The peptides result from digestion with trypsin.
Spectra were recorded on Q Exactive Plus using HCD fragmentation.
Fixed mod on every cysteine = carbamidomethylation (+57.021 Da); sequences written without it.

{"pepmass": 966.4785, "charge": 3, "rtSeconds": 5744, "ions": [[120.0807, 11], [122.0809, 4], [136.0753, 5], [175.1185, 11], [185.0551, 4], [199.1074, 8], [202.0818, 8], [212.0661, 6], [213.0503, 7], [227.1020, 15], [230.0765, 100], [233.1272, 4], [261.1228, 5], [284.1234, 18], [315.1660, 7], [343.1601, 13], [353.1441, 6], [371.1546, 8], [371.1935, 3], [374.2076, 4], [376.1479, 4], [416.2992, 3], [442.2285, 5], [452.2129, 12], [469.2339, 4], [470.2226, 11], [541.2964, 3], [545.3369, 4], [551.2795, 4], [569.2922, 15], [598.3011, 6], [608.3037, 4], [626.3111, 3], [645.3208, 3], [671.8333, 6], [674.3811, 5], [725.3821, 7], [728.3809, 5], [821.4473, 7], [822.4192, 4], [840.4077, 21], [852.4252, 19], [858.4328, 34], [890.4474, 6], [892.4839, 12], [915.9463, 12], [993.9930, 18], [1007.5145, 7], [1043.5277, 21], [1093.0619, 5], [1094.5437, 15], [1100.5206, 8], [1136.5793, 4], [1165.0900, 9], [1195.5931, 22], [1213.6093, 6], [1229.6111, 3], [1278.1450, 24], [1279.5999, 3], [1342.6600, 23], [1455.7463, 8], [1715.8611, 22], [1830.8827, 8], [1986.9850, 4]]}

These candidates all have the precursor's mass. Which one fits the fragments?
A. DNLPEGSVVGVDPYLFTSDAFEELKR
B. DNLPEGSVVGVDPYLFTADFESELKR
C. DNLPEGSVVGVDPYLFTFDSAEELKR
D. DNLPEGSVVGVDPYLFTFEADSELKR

It is A, DNLPEGSVVGVDPYLFTSDAFEELKR.

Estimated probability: 99%
What each peak is: 175.1185 y1 | 416.2992 y3 | 545.3369 y4 | 674.3811 y5 | 821.4473 y6 | 892.4839 y7 | 1007.5145 y8 | 1094.5437 y9 | 1195.5931 y10 | 598.3011 y10++ | 1342.6600 y11 | 671.8333 y11++ | 1455.7463 y12 | 728.3809 y12++ | 1715.8611 y14 | 858.4328 y14++ | 1830.8827 y15 | 915.9463 y15++ | 1986.9850 y17 | 993.9930 y17++ | 1043.5277 y18++ | 1093.0619 y19++ | 1136.5793 y20++ | 1165.0900 y21++ | 1229.6111 y22++ | 1278.1450 y23++ | 852.4252 y23+++ | 230.0765 b2 | 343.1601 b3 | 212.0661 b2-H2O | 213.0503 b2-NH3 | 202.0818 a2 | 315.1660 a3 | 199.1074 internal-PE-CO | 227.1020 internal-PE | 233.1272 internal-PY-CO | 261.1228 internal-PY | 284.1234 internal-PEG | 371.1546 internal-PEGS | 371.1935 internal-VGVD | 374.2076 internal-PYL | 376.1479 internal-DPY | 470.2226 internal-PEGSV | 569.2922 internal-PEGSVV | 120.0807 F immonium | 136.0753 Y immonium